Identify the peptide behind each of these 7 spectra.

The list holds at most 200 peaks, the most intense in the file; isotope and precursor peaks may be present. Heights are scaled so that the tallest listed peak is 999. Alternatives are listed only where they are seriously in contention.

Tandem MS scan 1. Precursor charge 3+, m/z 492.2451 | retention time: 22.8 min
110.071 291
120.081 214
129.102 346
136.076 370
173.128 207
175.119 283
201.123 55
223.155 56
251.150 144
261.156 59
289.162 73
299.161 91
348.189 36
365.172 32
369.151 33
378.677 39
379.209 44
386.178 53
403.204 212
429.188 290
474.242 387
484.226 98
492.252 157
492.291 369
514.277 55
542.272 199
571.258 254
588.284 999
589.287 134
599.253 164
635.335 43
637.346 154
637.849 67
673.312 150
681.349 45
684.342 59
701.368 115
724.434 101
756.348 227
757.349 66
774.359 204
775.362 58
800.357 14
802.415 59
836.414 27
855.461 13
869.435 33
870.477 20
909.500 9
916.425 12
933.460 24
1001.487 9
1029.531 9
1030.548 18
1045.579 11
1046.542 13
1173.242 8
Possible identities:
  YQHLMTINANNR (confidence 0.99)
Molecular formula: C62H99N21O19S; Share of listed intensity explained: 67%; Protein: SWI/SNF-related matrix-associated actin-dependent regulator of chromatin subfamily A containing DEAD/H box 1 (SMARCAD1, Q9H4L7)
Explained peaks:
175.119  y1+
289.162  y2+
403.204  y3+
474.242  y4+
588.284  y5+
701.368  y6+
802.415  y7+
933.460  y8+
1046.542  y9+
429.188  b3+
542.272  b4+
673.312  b5+
774.359  b6+
1001.487  b8+
386.178  y3-NH3+
571.258  y5-NH3+
684.342  y6-NH3+
916.425  y8-NH3+
756.348  b6-H2O+
378.677  b6-H2O++
869.435  b7-H2O+
514.277  a4+
223.155  int HL-CO
251.150  int HL
379.209  int QHL
110.071  imm. H
136.076  imm. Y
589.287  y5+ isotope
757.349  b6-H2O+ isotope
775.362  b6+ isotope

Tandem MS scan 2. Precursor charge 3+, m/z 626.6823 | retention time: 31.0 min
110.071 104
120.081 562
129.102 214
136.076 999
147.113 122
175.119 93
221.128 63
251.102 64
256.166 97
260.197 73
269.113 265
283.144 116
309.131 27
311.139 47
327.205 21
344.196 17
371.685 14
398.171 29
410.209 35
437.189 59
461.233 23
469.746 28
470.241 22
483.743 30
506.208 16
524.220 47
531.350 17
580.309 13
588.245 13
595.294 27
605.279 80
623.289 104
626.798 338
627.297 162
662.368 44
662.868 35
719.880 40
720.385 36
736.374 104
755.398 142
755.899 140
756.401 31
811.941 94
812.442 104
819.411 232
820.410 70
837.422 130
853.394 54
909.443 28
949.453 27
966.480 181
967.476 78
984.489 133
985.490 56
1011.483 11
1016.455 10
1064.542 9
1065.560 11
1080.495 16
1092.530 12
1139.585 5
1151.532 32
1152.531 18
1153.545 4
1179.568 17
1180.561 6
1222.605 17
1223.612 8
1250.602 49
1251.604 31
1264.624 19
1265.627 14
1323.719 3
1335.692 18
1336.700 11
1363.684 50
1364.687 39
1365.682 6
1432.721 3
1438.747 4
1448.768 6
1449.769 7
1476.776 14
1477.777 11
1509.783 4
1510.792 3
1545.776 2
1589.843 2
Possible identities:
  AAIIADSSTFRVDTAVIK (confidence 0.90)
Molecular formula: C83H140N22O27; Share of listed intensity explained: 29%; Protein: Eukaryotic translation initiation factor 4 gamma 3 (EIF4G3, O43432)
Explained peaks:
147.113  y1+
260.197  y2+
531.350  y5+
1323.719  y12+
662.368  y12++
1438.747  y13+
719.880  y13++
1509.783  y14+
755.398  y14++
811.941  y15++
256.166  b3+
129.102  y1-H2O+
120.081  imm. F
662.868  y12++ isotope
720.385  y13++ isotope
755.899  y14++ isotope
756.401  y14++ 2nd isotope
812.442  y15++ isotope
1510.792  y14+ isotope

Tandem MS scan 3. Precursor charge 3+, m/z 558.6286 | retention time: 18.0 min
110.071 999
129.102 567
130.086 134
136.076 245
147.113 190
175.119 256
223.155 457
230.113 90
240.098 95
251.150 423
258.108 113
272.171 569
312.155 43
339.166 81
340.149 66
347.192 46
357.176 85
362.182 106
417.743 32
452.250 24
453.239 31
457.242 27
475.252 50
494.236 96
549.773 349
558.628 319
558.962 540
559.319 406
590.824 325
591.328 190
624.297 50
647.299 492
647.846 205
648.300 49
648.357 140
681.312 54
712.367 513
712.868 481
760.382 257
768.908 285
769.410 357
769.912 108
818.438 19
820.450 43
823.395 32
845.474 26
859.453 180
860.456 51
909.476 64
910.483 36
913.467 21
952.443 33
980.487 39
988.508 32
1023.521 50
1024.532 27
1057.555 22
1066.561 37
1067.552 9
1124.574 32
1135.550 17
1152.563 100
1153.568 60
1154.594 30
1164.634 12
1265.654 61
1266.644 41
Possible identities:
  HLENPPTSQRIEPR (confidence 0.90)
Molecular formula: C71H116N24O23; Share of listed intensity explained: 58%; Protein: Uncharacterized protein KIAA1671 (KIAA1671, Q9BY89)
Explained peaks:
175.119  y1+
272.171  y2+
590.824  y10++
647.846  y11++
712.367  y12++
768.908  y13++
251.150  b2+
494.236  b4+
1066.561  y9-NH3+
362.182  b3-H2O+
223.155  a2+
558.628  precursor+++
339.166  int LEN-H2O
357.176  int LEN
110.071  imm. H
558.962  precursor+++ isotope
591.328  y10++ isotope
712.868  y12++ isotope
769.410  y13++ isotope
769.912  y13++ 2nd isotope

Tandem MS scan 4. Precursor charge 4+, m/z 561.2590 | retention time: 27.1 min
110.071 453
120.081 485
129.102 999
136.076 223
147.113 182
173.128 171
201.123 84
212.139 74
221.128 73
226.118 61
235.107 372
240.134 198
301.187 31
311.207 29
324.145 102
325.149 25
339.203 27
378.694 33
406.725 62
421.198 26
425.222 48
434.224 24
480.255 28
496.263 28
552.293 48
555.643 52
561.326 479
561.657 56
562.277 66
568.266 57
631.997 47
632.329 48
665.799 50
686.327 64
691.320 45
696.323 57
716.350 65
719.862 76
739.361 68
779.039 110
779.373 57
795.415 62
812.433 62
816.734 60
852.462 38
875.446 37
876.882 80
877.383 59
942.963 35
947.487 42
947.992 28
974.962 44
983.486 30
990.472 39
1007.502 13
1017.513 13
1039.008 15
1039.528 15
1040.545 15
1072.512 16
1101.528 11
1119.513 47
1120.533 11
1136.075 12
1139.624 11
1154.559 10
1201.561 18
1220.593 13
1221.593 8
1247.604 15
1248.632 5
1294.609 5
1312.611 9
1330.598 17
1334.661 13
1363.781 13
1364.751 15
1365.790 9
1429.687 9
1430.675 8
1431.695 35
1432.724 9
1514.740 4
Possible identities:
  DFVKYC[Carbamidomethyl]VEEEEKAAEMHK (confidence 0.90)
Molecular formula: C97H148N24O33S2; Share of listed intensity explained: 49%; Protein: General transcription factor II-I (GTF2I, P78347)
Explained peaks:
147.113  y1+
686.327  y6+
1072.512  y9+
1201.561  y10+
1330.598  y11+
665.799  y11++
1429.687  y12+
876.882  y14++
990.472  y16++
129.102  y1-H2O+
235.107  a2+
110.071  imm. H
120.081  imm. F
136.076  imm. Y
877.383  y14++ isotope

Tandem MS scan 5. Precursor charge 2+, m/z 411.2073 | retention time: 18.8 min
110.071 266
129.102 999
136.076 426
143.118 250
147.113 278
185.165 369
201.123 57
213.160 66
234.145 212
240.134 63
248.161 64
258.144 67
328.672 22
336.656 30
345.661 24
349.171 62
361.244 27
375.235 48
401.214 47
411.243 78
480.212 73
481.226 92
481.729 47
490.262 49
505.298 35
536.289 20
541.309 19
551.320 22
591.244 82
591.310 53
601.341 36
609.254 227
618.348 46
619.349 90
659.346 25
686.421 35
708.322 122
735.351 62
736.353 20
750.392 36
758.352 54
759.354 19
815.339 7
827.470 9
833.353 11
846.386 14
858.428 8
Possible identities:
  LVEMDSK (confidence 0.99)
Molecular formula: C34H60N8O13S; Share of listed intensity explained: 53%; Protein: Superkiller complex protein 3 (SKIC3, Q6PGP7)
Explained peaks:
147.113  y1+
234.145  y2+
349.171  y3+
480.212  y4+
609.254  y5+
708.322  y6+
213.160  b2+
129.102  y1-H2O+
591.244  y5-H2O+
345.661  y6-H2O++
185.165  a2+

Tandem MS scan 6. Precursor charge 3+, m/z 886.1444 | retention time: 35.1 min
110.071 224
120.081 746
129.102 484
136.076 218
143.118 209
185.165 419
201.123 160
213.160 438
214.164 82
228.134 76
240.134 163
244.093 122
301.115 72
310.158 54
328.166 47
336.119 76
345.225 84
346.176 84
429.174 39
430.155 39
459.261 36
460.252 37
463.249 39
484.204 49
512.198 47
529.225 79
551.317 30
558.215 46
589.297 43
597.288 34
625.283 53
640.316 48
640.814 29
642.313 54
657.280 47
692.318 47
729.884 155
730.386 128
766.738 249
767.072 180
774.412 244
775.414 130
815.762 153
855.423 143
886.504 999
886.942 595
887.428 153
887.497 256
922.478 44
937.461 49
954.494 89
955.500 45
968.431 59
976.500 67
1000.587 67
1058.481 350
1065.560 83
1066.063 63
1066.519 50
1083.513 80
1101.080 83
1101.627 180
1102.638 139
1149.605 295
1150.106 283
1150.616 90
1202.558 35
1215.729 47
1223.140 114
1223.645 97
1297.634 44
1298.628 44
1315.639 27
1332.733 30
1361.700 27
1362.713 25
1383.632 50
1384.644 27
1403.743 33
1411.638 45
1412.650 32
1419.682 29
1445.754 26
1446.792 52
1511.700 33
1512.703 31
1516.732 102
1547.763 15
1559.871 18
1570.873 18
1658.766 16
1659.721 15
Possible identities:
  VIFPAAEDKDQDLITIIGKEDAVR (confidence 0.90)
Molecular formula: C118H194N30O39; Share of listed intensity explained: 27%; Protein: Vigilin (HDLBP, Q00341)
Explained peaks:
345.225  y3+
460.252  y4+
589.297  y5+
774.412  y7+
1000.587  y9+
1101.627  y10+
551.317  y10++
1570.873  y14+
213.160  b2+
954.494  b9-NH3+
185.165  a2+
240.134  int PAA
484.204  int PAAED
120.081  imm. F
214.164  b2+ isotope
775.414  y7+ isotope
955.500  b9-NH3+ isotope
1102.638  y10+ isotope

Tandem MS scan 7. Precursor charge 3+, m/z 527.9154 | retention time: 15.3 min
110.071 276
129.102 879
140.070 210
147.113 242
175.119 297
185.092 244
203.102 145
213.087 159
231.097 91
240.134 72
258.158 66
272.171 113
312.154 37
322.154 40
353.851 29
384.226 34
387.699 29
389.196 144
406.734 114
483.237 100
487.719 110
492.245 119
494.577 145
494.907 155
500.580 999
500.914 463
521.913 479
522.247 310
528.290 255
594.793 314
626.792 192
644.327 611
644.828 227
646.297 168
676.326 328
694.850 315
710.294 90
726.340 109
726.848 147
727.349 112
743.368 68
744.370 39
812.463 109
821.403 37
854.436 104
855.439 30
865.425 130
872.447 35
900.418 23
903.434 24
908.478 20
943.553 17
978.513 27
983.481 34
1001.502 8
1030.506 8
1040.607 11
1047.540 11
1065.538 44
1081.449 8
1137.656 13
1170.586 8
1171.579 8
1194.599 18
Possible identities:
  ETVEREKEQMM[Oxidation]R (confidence 0.85)
  ETVEREKEQM[Oxidation]MR (confidence 0.10)
Molecular formula: C62H108N20O24S2; Share of listed intensity explained: 48%; Protein: Ezrin (EZR, P15311)
Explained peaks (top candidate):
175.119  y1+
322.154  y2+
710.294  y5+
626.792  y9++
676.326  y10++
726.848  y11++
231.097  b2+
872.447  b7+
258.158  y2-CH4SO+
389.196  y3-CH4SO+
646.297  y5-CH4SO+
903.434  y7-CH4SO+
594.793  y9-CH4SO++
644.327  y10-CH4SO++
694.850  y11-CH4SO++
213.087  b2-H2O+
312.154  b3-H2O+
726.340  b6-H2O+
854.436  b7-H2O+
983.481  b8-H2O+
492.245  b8-H2O++
203.102  a2+
521.913  precursor-H2O+++
522.247  precursor-H2O+++ isotope
644.828  y10-CH4SO++ isotope
727.349  y11++ isotope
855.439  b7-H2O+ isotope

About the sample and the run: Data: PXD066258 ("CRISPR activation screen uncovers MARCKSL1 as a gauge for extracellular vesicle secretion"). The material is from Homo sapiens. TurboID streptavidin pull-down gel bands; reduction, alkylation, in-gel trypsin digestion. Proteins were subjected to digestion with trypsin. Ions fragmented via HCD.